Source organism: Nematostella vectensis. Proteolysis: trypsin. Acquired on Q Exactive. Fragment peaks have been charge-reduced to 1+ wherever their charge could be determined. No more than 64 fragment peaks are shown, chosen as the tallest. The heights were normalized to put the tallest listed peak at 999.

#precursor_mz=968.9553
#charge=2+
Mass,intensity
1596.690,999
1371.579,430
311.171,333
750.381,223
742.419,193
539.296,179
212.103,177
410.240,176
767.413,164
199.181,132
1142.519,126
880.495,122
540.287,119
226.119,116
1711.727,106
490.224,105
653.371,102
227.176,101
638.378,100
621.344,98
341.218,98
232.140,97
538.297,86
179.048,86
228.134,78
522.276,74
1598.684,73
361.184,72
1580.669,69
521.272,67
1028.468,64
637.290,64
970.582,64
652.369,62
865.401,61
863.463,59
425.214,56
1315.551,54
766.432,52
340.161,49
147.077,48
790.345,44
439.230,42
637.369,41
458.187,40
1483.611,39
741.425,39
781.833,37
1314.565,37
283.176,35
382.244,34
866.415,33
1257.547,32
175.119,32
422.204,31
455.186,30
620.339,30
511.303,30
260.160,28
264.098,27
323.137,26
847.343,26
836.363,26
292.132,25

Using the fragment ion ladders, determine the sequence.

Neutral precursor mass: 1935.896 Da, from m/z 968.9553 at charge 2+.

y series (read from the C-terminus; start 19.018, water plus a proton):
y1 175.119: +156.101 = R
y2 232.140: +57.021 = G
y3 361.184: +129.044 = E
y4 490.224: +129.040 = E
y5 637.290: +147.066 = F
y6 750.381: +113.091 = L/I
y7 865.401: +115.020 = D
y8 1028.468: +163.067 = Y
y9 1142.519: +114.051 = N
y10 1257.547: +115.028 = D
y11 1314.565: +57.018 = G
y12 1371.579: +57.014 = G
y14 1596.690: +225.111 = a gap, perhaps P + Q
From the final y ion to the full peptide (MH+): 340.21 = a gap, not read here

The b ladder begins at 1.007 (a proton) and is read from the N-terminus:
b2 227.176: +226.169 = a mass that would fit L/I + L/I
b3 341.218: +114.042 = N

Sequence with mass gaps: [gap 226.169]N[gap 225.111]GGDNYDLFEEGR. Mass does not tell L from I, so L stands for either.

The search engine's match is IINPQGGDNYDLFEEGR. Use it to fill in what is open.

The gap of 226.169 is II, calculated 226.168.
The gap of 225.111 is PQ, calculated 225.111.
The peptide's calculated mass is 1935.896 Da.

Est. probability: 0.99
Assignments:
y14: 1596.69
y12: 1371.58
y6: 750.38
int NP: 212.10
a2: 199.18
y9: 1142.52
int PQ: 226.12
y4: 490.22
b2: 227.18
b3: 341.22
y2: 232.14
int IN: 228.13
y3: 361.18
y8: 1028.47
y5: 637.29
y7: 865.40
int NPQ: 340.16
y14-NH3++: 790.35
y11: 1314.57
y10: 1257.55
y1: 175.12
int PQGGD: 455.19